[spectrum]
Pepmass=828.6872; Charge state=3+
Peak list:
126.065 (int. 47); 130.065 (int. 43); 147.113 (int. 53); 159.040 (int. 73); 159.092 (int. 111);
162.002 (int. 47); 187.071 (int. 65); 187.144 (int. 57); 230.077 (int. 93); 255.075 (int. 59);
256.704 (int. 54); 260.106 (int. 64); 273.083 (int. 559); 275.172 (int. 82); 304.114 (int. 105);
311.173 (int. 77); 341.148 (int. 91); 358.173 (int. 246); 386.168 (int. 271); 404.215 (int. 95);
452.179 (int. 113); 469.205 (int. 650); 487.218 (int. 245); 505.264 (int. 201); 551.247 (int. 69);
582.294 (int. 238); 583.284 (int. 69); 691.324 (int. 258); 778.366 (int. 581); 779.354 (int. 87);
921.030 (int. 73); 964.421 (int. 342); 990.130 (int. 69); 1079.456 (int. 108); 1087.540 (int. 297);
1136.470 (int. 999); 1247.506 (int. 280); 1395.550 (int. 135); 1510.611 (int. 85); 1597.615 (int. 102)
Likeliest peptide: [Carbamyl]-DNLTLWTSDMQGDGESGETEQK
Conf.: 85%
Alternatives: none of these (prob. 15%)
PTMs: carbamylation on the N-terminus
Theoretical neutral mass: 2483.0394 Da
Bonds covered: 15 of 21
Precursor neutral mass: 2483.040 Da
Order not fixed by the main ion series: L5-T7, D9-Q11, G14-E15, G17-E18
Fragment matches: {"147.113": "y1", "275.172": "y2", "404.215": "y3", "505.264": "y4", "691.324": "y6", "778.366": "y7", "964.421": "y9", "1079.456": "y10", "1136.470": "y11", "1510.611": "y14", "1597.615": "y15", "159.040": "b1", "273.083": "b2", "386.168": "b3", "487.218": "b4", "1247.506": "y12-NH3", "255.075": "b2-H2O", "469.205": "b4-H2O", "582.294": "b5-H2O", "358.173": "a3", "187.071": "internal GE", "230.077": "internal GDG", "260.106": "internal MQ", "304.114": "internal TSD", "159.092": "imm W"}

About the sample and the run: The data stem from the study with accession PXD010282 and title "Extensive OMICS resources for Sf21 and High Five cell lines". Organisms in this study: Spodoptera frugiperda and Trichoplusia ni. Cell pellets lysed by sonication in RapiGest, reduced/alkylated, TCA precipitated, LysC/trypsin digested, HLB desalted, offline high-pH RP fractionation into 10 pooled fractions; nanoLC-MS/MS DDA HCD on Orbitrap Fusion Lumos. Sample conditions: strain: High Five; material: cells; extract: tryptic peptides, high pH reversed-phase prefractionated; method: MaxQuant Andromeda peak list, HCD FTMS. Protease for the digest: trypsin. Fragment peaks have been charge-reduced to 1+ wherever their charge could be determined.